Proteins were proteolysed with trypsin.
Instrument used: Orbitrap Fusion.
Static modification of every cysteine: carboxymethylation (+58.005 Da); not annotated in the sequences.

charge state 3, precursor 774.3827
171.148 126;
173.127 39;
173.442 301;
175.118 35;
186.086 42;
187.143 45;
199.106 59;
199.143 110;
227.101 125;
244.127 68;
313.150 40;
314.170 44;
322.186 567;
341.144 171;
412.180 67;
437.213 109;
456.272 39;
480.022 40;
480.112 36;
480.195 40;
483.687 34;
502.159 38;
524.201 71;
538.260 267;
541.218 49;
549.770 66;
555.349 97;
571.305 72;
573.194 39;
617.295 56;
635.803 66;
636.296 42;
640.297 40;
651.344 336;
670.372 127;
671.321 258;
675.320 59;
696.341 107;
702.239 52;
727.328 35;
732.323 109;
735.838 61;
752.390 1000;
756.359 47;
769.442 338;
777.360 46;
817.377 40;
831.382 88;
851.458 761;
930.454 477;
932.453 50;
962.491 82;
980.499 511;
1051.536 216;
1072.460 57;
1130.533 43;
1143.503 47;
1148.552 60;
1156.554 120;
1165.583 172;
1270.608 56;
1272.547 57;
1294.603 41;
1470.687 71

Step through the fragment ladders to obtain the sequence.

For precursor m/z 774.3827 and charge 3+: neutral mass 2320.126 Da.

From the C-terminus, the y series, with water plus one proton (19.018) as its origin:
y1 175.118: +156.100 = R
y2 322.186: +147.068 = F
y3 437.213: +115.027 = D
y4 538.260: +101.047 = T
y5 651.344: +113.084 = L/I
y6 752.390: +101.046 = T
y7 851.458: +99.068 = V
y8 980.499: +129.041 = E
y9 1051.536: +71.037 = A
y10 1165.583: +114.047 = N
Intact peptide (MH+) less the final y ion: 1155.55 = an unresolved gap

b series from the N-terminal end, starting value H+ (1.007):
b2 199.143: +198.136 = possibly V + V
b3 314.170: +115.027 = D
b5 555.349: +241.179 = a gap consistent with K + L/I
b6 670.372: +115.023 = D
b7 769.442: +99.070 = V
b8 930.454: +161.012 = C(+58.01)
b10 1156.554: +226.100 = a gap consistent with E + P
b? 1470.687: +314.133 = a gap consistent with Q + W

Combined: [gap 198.136]D[gap 241.179]DVC[gap 226.100]NAEVTLTDFR. These steps give only the mass of each gap. L = Leu or Ile.

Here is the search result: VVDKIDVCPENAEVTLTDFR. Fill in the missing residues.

VV accounts for the 198.136 gap (calc. 198.137).
KI accounts for the 241.179 gap (calc. 241.179).
PE accounts for the 226.100 gap (calc. 226.095).
Total: 2320.126 Da calculated, 2320.126 Da from the precursor.

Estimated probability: 0.99
Peak identities: 171.148 -> a2; 175.118 -> y1; 186.086 -> internal NA; 199.106 -> internal PE-CO; 199.143 -> b2; 227.101 -> internal PE; 244.127 -> internal DK; 314.170 -> b3; 322.186 -> y2; 341.144 -> internal PEN; 412.180 -> internal PENA; 437.213 -> y3; 502.159 -> internal CPEN; 538.260 -> y4; 555.349 -> b5; 635.803 -> b11++; 651.344 -> y5; 670.372 -> b6; 671.321 -> b12++; 696.341 -> y12++; 727.328 -> b13-NH3++; 735.838 -> b13++; 752.390 -> y6; 769.442 -> b7; 817.377 -> y14-H2O++; 851.458 -> y7; 930.454 -> b8; 962.491 -> y8-H2O; 980.499 -> y8; 1051.536 -> y9; 1148.552 -> y10-NH3; 1156.554 -> b10; 1165.583 -> y10; 1470.687 -> b13